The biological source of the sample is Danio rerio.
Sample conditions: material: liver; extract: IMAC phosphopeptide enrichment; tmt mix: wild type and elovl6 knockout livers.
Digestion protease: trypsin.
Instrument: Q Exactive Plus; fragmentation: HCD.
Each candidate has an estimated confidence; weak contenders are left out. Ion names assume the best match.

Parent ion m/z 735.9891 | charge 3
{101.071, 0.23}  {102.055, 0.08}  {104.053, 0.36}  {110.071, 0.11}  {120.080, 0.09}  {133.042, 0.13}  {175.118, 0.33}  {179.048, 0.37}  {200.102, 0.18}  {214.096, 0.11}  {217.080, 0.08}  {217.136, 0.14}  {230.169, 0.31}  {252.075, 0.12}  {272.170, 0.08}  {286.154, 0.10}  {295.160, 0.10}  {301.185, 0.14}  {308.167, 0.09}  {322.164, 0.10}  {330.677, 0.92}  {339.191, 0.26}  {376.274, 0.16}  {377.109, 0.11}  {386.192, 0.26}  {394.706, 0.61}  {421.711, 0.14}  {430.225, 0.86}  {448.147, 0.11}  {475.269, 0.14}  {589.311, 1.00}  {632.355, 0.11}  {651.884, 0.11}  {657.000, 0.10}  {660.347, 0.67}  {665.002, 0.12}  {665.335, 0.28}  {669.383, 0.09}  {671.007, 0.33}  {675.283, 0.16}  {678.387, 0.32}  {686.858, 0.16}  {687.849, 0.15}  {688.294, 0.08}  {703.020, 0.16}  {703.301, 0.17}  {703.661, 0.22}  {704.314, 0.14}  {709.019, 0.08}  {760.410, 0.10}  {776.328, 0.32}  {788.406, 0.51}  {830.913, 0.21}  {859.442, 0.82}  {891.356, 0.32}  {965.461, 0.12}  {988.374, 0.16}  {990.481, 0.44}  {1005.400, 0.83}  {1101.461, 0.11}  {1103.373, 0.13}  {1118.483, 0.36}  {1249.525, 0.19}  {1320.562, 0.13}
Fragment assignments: 179.048 y1 | 1103.373 y9 | 475.269 b3 | 589.311 b4 | 660.347 b5 | 788.406 b6 | 859.442 b7 | 990.481 b8 | 830.913 b14++ | 377.109 y3-H3PO4 | 448.147 y4-H3PO4 | 675.283 y6-H3PO4 | 776.328 y7-H3PO4 | 891.356 y8-H3PO4 | 1005.400 y9-H3PO4 | 1118.483 y10-H3PO4 | 1249.525 y11-H3PO4 | 1320.562 y12-H3PO4 | 965.461 b17-H3PO4++ | 632.355 a5 | 760.410 a6 | 200.102 AQ internal | 217.080 DT internal | 101.071 imm(Q) | 102.055 imm(E) | 104.053 imm(M) | 133.042 imm(C(cam)) | 230.169 tag ion
Candidates:
1. [TMT6plex]-TGSNAQAMLNDTARAS[Phospho]EC[Carbamidomethyl] | 99%
Calculated monoisotopic mass: 2204.9394 Da | Error: +2.7 ppm | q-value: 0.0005 | Protein match: Phospholemman isoform X1 (fxyd3, A0AC58HGF2)